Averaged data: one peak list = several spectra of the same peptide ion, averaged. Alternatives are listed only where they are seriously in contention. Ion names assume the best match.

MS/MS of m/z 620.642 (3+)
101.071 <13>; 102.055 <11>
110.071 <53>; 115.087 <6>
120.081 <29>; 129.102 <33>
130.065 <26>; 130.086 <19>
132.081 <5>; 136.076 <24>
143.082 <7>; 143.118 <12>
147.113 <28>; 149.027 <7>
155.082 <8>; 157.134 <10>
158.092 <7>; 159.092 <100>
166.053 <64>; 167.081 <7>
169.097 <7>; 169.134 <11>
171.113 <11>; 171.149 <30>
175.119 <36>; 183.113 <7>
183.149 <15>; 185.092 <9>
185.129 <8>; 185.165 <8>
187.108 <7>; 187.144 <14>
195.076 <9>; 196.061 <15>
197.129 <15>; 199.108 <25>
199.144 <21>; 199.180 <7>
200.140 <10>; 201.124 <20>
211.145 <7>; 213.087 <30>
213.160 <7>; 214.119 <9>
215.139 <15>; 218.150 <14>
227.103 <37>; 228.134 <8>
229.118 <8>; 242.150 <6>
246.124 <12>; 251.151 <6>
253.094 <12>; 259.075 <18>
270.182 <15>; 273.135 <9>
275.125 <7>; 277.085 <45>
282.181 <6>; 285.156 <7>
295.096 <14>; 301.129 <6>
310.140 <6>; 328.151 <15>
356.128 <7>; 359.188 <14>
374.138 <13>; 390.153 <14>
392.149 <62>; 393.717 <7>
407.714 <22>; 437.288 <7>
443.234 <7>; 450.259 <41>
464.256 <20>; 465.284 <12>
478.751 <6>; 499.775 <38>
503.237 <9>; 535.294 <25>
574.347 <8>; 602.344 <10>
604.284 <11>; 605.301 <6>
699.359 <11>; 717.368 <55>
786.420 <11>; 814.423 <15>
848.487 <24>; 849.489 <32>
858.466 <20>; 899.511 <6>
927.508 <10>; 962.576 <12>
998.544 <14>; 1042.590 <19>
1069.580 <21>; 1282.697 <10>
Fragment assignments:
159.092,imm W
166.053,y1
392.149,y3
717.368,b6
110.071,imm H
277.085,y2-H2O
499.775,b9²⁺
227.103,internal-PE
213.087,internal-DP
199.108,internal-PE-CO
535.294,b10²⁺
407.714,b7²⁺
1069.580,b10
464.256,b8²⁺
215.139,b2
183.149,internal-PI-CO
328.151,y3-CH4SO
814.423,b7
197.129,b2-H2O
998.544,b9
390.153,internal-HHD
359.188,b6²⁺
295.096,y2
187.144,a2
374.138,y3-H2O
143.118,internal-AV-CO
253.094,internal-HD
465.284,b4
699.359,b6-H2O
102.055,imm E
786.420,a7
171.113,internal-AV
157.134,internal-IA-CO
927.508,b8
1282.697,b12
602.344,b5
503.237,internal-IHHD
273.135,internal-NW-CO
214.119,internal-VN
185.092,internal-DP-CO
185.129,internal-IA
574.347,a5
437.288,a4
211.145,internal-PI
285.156,internal-AVN
143.082,internal-AA
275.125,internal-HH
115.087,internal-AA-CO
282.181,internal-PIA
899.511,a8
251.151,internal-IH
301.129,internal-NW
242.150,internal-AAV
Suggested sequence: ITIHHDPIAAVNWPEM(ox)
Confidence: firm, 99%
Elemental formula: C84H126N22O24S
Calculated mass: 1858.9036 Da
Backbone bonds with an ion: 12 of 15
Source protein: Cation efflux system protein CusF (cusF, P77214)
Residues whose order the peaks leave open: I1-T2, I3-H4, V11-N12

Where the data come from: The sample under study is from Escherichia coli. Fragment ions were generated by HCD.